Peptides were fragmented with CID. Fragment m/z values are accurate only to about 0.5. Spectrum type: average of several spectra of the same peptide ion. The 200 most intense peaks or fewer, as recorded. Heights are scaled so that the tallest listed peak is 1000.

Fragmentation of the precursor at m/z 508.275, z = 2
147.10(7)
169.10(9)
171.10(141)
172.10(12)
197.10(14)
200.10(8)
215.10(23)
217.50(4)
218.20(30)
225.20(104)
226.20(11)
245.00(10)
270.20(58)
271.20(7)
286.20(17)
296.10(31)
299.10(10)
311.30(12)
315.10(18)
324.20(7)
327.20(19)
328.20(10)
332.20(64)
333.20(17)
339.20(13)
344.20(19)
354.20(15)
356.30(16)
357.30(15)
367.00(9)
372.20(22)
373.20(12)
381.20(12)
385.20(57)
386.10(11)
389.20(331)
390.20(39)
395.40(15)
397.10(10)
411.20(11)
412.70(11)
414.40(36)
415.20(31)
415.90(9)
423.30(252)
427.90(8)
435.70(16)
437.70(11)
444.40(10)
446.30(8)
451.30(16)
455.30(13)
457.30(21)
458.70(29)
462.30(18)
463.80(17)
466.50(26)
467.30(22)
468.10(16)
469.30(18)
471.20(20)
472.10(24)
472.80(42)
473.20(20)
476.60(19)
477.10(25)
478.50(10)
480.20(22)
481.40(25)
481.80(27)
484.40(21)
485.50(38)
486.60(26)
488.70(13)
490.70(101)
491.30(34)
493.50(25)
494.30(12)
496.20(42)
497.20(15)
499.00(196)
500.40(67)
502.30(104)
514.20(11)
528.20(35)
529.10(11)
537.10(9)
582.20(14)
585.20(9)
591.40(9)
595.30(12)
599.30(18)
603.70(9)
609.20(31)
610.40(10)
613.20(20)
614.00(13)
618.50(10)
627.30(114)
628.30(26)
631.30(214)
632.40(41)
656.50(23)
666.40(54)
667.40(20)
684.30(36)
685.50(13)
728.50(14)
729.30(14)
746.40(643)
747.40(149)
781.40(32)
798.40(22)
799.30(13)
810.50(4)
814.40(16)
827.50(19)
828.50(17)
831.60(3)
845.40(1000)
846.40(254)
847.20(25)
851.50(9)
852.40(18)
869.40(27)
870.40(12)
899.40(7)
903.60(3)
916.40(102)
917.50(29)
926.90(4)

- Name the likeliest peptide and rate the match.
  * VAVDELGNAK [0.99]

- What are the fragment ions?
  218.20: y2
332.20: y3
389.20: y4
502.30: y5
631.30: y6
746.40: y7
845.40: y8
423.30: y8^2+
916.40: y9
458.70: y9^2+
171.10: b2
270.20: b3
385.20: b4
627.30: b6
684.30: b7
798.40: b8
869.40: b9
372.20: y4-NH3
496.20: b5-H2O
666.40: b7-H2O
781.40: b8-NH3
386.10: b4 isotope
390.20: y4 isotope
497.20: b5-H2O isotope
628.30: b6 isotope
632.40: y6 isotope
667.40: b7-H2O isotope
747.40: y7 isotope
799.30: b8 isotope
846.40: y8 isotope
870.40: b9 isotope
917.50: y9 isotope

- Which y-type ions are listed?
  y2, y3, y4, y5, y6, y7, y8 and y9.

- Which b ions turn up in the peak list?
  b2, b3, b4, b6, b7, b8 and b9.